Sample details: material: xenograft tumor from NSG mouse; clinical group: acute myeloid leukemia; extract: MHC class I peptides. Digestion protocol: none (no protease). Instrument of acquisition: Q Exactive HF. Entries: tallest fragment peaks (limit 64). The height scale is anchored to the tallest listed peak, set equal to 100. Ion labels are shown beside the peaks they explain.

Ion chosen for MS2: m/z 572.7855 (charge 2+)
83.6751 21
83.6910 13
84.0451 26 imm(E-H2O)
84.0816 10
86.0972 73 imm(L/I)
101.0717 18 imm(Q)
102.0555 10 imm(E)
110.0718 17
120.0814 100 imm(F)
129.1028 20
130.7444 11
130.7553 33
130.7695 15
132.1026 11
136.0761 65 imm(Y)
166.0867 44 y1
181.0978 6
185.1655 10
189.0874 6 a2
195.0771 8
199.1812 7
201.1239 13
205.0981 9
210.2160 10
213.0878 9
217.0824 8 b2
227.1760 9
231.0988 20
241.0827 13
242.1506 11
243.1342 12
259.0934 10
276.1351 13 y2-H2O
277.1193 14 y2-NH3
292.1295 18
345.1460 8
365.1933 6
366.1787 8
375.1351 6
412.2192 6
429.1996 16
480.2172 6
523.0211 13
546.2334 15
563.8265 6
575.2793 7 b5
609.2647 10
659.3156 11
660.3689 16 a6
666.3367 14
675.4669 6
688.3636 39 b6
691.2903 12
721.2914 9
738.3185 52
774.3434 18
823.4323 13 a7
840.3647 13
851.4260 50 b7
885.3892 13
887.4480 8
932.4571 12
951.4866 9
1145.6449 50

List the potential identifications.
1. SETRTIYQF, very high

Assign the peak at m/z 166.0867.
The signal at m/z 166.0867 corresponds to y1, namely the last residue (F), charge 1+.

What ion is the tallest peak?
m/z 120.0814 is identified as imm(F), representing the immonium ion of phenylalanine.